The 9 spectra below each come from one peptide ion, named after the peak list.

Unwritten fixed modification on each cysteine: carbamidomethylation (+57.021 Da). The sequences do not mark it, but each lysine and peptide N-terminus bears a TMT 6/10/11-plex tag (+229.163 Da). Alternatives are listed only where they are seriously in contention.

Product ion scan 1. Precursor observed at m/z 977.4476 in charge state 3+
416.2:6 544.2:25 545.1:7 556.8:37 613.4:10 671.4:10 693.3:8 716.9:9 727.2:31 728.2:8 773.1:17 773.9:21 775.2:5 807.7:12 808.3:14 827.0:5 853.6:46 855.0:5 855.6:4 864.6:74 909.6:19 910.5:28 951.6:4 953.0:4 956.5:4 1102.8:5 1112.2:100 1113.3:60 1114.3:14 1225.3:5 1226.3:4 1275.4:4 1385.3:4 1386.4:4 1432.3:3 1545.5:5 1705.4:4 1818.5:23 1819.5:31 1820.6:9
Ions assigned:
727.2	y5
1112.2	y8
556.8	y8²⁺
1225.3	y9
613.4	y9²⁺
1385.3	y10
693.3	y10²⁺
416.2	b2
544.2	b3
827.0	b6
1432.3	b10
716.9	b10²⁺
1545.5	b11
773.9	b11²⁺
1705.4	b12
853.6	b12²⁺
1818.5	b13
909.6	b13²⁺
1102.8	b16²⁺
545.1	b3 13C
728.2	y5 13C
1113.3	y8 13C
1226.3	y9 13C
1819.5	b13 13C
Top hit: SVQPGEVCCWLCIPCQPYEYR (90%)

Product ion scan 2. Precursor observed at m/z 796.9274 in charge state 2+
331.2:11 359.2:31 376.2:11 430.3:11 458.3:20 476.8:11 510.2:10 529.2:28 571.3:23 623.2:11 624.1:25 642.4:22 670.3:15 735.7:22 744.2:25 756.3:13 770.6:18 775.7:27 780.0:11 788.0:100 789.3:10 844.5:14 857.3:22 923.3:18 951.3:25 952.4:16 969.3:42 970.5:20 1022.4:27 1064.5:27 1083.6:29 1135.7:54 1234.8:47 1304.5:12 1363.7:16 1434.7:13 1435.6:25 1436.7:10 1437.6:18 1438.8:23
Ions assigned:
624.1	y5
1022.4	y9
571.3	b3
969.3	b7
1304.5	b10
788.0	p-H2O²⁺
Top hit: ILDGLLDGYDNR (85%)

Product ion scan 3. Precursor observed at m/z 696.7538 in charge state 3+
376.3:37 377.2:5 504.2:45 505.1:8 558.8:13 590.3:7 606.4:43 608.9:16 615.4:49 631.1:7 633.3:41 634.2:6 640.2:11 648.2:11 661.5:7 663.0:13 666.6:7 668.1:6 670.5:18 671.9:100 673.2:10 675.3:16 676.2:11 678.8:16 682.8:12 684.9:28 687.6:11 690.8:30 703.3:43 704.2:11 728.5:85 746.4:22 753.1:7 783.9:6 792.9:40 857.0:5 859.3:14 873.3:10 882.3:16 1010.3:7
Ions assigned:
376.3	y1
504.2	y2
633.3	y3
746.4	y4
590.3	b4
703.3	b5
558.8	b9²⁺
615.4	b10²⁺
671.9	b11²⁺
728.5	b12²⁺
792.9	b13²⁺
857.0	b14²⁺
606.4	b10-H2O²⁺
663.0	b11-H2O²⁺
783.9	b13-H2O²⁺
675.3	a5
690.8	p-H2O³⁺
377.2	y1 13C
505.1	y2 13C
634.2	y3 13C
704.2	b5 13C
Top hit: AFAAIPTNTLLLEQK (99%)

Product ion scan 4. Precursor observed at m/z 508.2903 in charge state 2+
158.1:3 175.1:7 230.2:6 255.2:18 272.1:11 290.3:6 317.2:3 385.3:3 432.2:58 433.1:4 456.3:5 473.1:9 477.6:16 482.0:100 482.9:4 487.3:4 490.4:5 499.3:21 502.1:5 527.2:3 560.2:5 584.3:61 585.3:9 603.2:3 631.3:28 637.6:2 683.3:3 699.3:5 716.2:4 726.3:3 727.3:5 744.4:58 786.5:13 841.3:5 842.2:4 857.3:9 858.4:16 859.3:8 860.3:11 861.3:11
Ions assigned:
175.1	y1
272.1	y2
385.3	y3
456.3	y4
527.2	y5
584.3	y6
699.3	y7
317.2	b1
432.2	b2
560.2	b4
631.3	b5
744.4	b6
841.3	b7
158.1	y1-NH3
726.3	b6-H2O
499.3	p-H2O²⁺
433.1	b2 13C
585.3	y6 13C
Top hit: SDGAAIPR (99%)

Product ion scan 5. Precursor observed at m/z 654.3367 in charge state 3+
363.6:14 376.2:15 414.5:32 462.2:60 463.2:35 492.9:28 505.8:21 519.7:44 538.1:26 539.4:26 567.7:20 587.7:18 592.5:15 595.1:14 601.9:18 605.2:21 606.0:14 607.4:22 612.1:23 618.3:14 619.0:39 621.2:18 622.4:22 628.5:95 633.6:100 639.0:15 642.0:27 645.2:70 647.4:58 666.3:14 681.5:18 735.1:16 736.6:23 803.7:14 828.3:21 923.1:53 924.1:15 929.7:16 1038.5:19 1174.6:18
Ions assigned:
666.3	y5
923.1	y7
462.2	y7²⁺
828.3	b5
414.5	b5²⁺
1038.5	b7
519.7	b7²⁺
924.1	y7 13C
Top hit: REEAIPLPCMCVTR (90%)

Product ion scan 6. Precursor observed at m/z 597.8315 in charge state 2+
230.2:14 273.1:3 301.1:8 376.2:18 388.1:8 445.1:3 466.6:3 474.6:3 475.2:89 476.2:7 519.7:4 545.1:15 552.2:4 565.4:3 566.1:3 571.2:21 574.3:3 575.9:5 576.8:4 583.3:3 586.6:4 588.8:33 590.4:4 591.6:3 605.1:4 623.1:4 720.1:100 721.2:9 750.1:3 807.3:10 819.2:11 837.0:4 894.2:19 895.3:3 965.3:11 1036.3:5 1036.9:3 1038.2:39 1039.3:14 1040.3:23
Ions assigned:
376.2	y1
475.2	y2
590.4	y3
807.3	y5
894.2	y6
301.1	b1
388.1	b2
445.1	b3
605.1	b4
720.1	b5
819.2	b6
273.1	a1
588.8	p-H2O²⁺
476.2	y2 13C
721.2	b5 13C
895.3	y6 13C
Top hit: ASGCDVK (99%)

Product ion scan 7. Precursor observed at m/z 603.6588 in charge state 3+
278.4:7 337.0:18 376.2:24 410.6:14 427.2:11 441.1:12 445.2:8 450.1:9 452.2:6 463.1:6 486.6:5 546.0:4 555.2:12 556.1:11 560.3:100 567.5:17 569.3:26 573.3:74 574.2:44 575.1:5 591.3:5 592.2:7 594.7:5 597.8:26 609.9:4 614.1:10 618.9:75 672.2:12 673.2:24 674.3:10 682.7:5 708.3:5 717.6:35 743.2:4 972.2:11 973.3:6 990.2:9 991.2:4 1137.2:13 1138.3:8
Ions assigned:
376.2	y1
463.1	y2
410.6	y5²⁺
618.9	y10²⁺
573.3	b3
452.2	b7²⁺
990.2	b8
717.6	b12²⁺
609.9	y10-H2O²⁺
555.2	b3-H2O
708.3	b12-H2O²⁺
597.8	p-H2O³⁺
991.2	b8 13C
Top hit: EVDAMAGSAWVSK (85%)

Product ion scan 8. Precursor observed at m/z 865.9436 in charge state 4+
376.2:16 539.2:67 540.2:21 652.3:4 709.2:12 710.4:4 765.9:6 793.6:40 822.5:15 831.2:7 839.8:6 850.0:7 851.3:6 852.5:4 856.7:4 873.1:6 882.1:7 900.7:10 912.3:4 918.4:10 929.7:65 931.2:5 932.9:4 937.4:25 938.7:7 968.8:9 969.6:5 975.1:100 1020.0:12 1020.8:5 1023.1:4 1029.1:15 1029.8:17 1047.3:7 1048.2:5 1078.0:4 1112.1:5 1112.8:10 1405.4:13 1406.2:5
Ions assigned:
376.2	y1
539.2	y2
652.3	y3
709.2	y4
793.6	y12²⁺
850.0	y13²⁺
900.7	y14²⁺
831.2	b13²⁺
882.1	b14²⁺
938.7	b15²⁺
1020.0	b16²⁺
1112.8	b18²⁺
822.5	b13-H2O²⁺
873.1	b14-H2O²⁺
929.7	b15-H2O²⁺
1405.4	b24²⁺ or y11-NH3
540.2	y2 13C
710.4	y4 13C
Top hit: ISVVWNDDDSSTLTIYNANIDDAGIYK (90%)

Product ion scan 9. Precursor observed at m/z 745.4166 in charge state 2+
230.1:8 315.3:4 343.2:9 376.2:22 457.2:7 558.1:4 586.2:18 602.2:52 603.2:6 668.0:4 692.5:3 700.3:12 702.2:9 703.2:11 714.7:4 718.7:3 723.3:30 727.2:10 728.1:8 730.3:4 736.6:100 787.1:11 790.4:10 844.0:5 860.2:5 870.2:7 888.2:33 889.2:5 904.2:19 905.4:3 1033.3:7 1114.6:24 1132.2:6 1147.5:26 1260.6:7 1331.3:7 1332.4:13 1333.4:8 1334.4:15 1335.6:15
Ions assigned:
376.2	y1
602.2	y3
703.2	y4
790.4	y5
904.2	y6
1033.3	y7
1147.5	y8
343.2	b1
457.2	b2
586.2	b3
700.3	b4
787.1	b5
888.2	b6
1114.6	b8
870.2	b6-H2O
315.3	a1
558.1	a3
736.6	p-H2O²⁺
603.2	y3 13C
889.2	b6 13C
905.4	y6 13C
Top hit: LNENSTPEK (99%)

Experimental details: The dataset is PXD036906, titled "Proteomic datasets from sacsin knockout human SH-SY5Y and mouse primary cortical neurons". The sample under study is from Mus musculus. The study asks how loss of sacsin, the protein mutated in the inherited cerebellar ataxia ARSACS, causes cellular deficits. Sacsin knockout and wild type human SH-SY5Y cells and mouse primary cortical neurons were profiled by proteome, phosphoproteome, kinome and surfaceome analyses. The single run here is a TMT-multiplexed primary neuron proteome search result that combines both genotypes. The protease here was trypsin. The peptide ions were fragmented by CID. Low-resolution MS/MS; allow 0.5 m/z on fragment masses.